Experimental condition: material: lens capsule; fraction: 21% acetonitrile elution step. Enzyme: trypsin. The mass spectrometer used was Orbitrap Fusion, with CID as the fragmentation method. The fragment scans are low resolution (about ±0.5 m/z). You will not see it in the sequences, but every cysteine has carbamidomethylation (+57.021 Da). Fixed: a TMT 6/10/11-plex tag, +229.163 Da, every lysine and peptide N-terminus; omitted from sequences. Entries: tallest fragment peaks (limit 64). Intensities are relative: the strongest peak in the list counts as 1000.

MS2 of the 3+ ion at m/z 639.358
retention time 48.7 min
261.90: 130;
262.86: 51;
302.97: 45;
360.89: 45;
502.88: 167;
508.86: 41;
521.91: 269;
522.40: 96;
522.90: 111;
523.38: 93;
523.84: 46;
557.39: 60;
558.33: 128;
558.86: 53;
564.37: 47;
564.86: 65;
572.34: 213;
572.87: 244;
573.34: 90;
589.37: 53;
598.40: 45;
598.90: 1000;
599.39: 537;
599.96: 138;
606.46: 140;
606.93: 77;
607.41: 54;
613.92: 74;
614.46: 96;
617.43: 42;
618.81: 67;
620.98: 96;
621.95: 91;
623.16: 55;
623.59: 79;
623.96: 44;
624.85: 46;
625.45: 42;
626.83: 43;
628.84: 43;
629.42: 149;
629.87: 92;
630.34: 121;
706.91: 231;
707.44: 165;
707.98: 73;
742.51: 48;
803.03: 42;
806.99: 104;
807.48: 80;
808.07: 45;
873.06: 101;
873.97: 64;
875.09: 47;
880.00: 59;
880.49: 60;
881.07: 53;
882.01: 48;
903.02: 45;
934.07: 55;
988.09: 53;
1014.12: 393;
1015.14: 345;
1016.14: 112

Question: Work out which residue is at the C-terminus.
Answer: Arginine, R.

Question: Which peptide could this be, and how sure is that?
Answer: KNVQDAIADAEQR, probability 98%

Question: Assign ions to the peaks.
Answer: 558.86 [y10^2]; 522.40 [b5^2]; 558.33 [b6^2]; 614.46 [b7^2]; 707.44 [b9^2]; 807.48 [b11^2]; 599.39 [y11-H2O^2]

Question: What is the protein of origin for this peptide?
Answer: Keratin, type II cytoskeletal 2 epidermal (KRT2, P35908), residues 418 to 430.

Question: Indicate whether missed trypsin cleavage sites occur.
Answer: Missed cleavage count: 1; located after K1.

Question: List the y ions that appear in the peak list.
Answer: y10.